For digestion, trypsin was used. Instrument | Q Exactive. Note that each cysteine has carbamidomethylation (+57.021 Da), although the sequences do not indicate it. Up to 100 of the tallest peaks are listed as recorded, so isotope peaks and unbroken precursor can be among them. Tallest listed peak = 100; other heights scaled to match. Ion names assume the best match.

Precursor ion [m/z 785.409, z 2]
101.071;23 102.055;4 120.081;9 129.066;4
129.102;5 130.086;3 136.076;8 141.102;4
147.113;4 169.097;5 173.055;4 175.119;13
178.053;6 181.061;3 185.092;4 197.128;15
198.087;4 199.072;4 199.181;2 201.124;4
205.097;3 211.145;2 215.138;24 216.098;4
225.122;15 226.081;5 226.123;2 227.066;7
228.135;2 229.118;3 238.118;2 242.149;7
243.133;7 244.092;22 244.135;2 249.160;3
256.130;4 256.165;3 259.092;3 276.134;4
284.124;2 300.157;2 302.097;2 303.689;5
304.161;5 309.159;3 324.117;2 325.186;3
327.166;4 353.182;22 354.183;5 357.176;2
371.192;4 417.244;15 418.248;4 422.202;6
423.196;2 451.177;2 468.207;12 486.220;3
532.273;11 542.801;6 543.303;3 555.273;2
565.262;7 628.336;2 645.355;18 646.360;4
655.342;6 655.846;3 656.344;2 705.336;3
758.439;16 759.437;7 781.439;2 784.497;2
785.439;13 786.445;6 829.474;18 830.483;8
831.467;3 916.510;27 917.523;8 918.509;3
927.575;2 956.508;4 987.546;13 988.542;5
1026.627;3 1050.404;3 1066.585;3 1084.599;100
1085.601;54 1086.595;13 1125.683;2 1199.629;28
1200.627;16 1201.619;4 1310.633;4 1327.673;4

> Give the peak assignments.
  101.071 Imm-Q
  102.055 a(1)
  141.102 int PA-CO
  169.097 int PA
  175.119 y(1)
  201.124 int LD-CO
  215.138 a(2)
  216.098 int QD-CO
  225.122 b(2)-H2O
  226.123 b(2)-H2O iso1
  229.118 int LD
  238.118 int PAS-H2O
  242.149 int LQ
  243.133 b(2)
  244.092 int QD
  244.135 b(2) iso1
  256.130 int PAS
  284.124 int DPA
  304.161 y(2)
  327.166 int PASA
  353.182 b(3)-H2O
  354.183 b(3)-H2O iso1
  357.176 int LQD
  371.192 b(3)
  417.244 y(3)
  418.248 y(3) iso1
  468.207 b(4)-H2O
  486.220 b(4)
  532.273 y(4)
  542.801 y(10)^2
  543.303 y(10)^2 iso1
  565.262 b(5)-H2O
  628.336 y(5)-NH3
  645.355 y(5)
  646.360 y(5) iso1
  655.342 y(12)-H2O^2
  655.846 y(12)-H2O^2 iso1
  656.344 y(12)-H2O^2 iso2
  758.439 y(6)
  759.437 y(6) iso1
  829.474 y(7)
  830.483 y(7) iso1
  916.510 y(8)
  987.546 y(9)
  988.542 y(9) iso1
  1066.585 y(10)-H2O
  1084.599 y(10)
  1085.601 y(10) iso1
  1199.629 y(11)
  1200.627 y(11) iso1
  1327.673 y(12)

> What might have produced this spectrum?
ELQDPASAILDIER
Assignment confidence: 0.99
Next best: none in contention

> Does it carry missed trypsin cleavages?
Count: 0.